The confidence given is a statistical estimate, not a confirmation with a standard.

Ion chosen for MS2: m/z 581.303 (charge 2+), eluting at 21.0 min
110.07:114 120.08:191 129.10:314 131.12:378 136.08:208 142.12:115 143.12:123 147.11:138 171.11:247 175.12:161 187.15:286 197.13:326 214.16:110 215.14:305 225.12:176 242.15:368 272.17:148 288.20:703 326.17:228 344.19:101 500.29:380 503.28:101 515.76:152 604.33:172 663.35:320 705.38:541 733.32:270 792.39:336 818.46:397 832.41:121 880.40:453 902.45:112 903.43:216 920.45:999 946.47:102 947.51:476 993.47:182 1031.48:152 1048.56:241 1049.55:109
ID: LQQEYPDLR - 0.99
PTMs: none
Calculated monoisotopic mass: 1160.5826 Da
Explained intensity: 43%
Protein: histidine kinase (C3Y92_00890, A0A4P6HFE3)
Interpreted peaks: [(136.08, "Y immonium"), (175.12, "y1"), (214.16, "a2"), (225.12, "b2-NH3"), (242.15, "b2"), (288.20, "y2"), (326.17, "PDL internal"), (500.29, "y4"), (515.76, "y8-H2O 2+"), (663.35, "y5"), (792.39, "y6"), (903.43, "y7-NH3"), (920.45, "y7"), (1031.48, "y8-NH3")]
Another precursor seems to contribute: LTEITTDQLK (2+, m/z 581.33): y1 147.11, b2 215.14, b3 344.19, y4 503.28, y5 604.33, y6 705.38, y7 818.46, b8 902.45, y8 947.51, y9 1048.56

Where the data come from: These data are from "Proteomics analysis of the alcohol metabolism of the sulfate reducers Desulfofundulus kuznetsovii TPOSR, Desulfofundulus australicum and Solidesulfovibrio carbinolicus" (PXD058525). Recorded for this sample: material: cells; genotype: wild type; treatment: electron donor: methanol; dose: 20 mM; medium: sulfate basal medium with cobalt and vitamin B12; time: mid-exponential phase. The peptides result from digestion with trypsin. Tandem mass spectra were obtained on Orbitrap Exploris 480 by means of HCD fragmentation.